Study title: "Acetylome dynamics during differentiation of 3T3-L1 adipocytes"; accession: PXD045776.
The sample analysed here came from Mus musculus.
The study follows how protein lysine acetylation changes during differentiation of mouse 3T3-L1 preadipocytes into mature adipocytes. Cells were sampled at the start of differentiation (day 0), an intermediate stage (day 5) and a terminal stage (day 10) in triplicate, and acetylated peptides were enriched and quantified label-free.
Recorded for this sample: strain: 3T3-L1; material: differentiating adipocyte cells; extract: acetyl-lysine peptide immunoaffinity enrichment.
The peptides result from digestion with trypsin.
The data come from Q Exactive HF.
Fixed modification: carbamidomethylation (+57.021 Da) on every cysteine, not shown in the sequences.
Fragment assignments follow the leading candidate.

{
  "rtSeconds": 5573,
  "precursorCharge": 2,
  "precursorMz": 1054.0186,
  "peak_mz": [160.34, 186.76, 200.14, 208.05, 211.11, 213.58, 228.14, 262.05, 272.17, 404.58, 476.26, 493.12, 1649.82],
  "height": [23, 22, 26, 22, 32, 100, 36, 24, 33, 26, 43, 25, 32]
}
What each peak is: {"200.14": "a2", "211.11": "b2-17", "228.14": "b2", "272.17": "y2", "476.26": "y4", "1649.82": "y14"}
Assignment: NLETPSCK[+42.0106]NGFLLDGFPR (0.60); or none of these (0.40)
Neutral mass: 2106.023 Da